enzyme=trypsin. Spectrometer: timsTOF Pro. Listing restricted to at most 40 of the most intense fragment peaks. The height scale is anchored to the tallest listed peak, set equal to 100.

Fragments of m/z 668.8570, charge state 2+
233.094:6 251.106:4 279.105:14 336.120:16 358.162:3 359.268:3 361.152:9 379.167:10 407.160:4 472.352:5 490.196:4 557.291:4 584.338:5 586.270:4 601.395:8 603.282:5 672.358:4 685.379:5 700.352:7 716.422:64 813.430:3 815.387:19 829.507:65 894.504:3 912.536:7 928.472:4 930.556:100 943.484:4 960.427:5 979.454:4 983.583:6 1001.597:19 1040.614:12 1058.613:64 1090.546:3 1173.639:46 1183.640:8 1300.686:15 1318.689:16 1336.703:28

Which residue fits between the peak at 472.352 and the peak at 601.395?
That is a gap of 129.043, so it matches glutamate (E) (residue mass 129.043).

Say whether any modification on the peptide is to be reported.
The answer is no.

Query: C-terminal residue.
That is lysine (K).

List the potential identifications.
YDGATLDELLVK
Est. probability: 0.99

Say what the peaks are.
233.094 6 unassigned
251.106 4 a2
279.105 14 unassigned
336.120 16 b3
358.162 3 internal LDE
359.268 3 y3
361.152 9 unassigned
379.167 10 unassigned
407.160 4 b4
472.352 5 y4
490.196 4 b5-H2O
557.291 4 unassigned
584.338 5 unassigned
586.270 4 unassigned
601.395 8 y5
603.282 5 b6-H2O
672.358 4 unassigned
685.379 5 unassigned
700.352 7 unassigned
716.422 64 y6
813.430 3 unassigned
815.387 19 unassigned
829.507 65 y7
894.504 3 unassigned
912.536 7 y8-H2O
928.472 4 unassigned
930.556 100 y8
943.484 4 unassigned
960.427 5 b9-H2O
979.454 4 unassigned
983.583 6 y9-H2O
1001.597 19 y9
1040.614 12 y10-H2O
1058.613 64 y10
1090.546 3 unassigned
1173.639 46 y11
1183.640 8 unassigned
1300.686 15 unassigned
1318.689 16 unassigned
1336.703 28 p

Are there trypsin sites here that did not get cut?
There are none.

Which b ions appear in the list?
b3 and b4.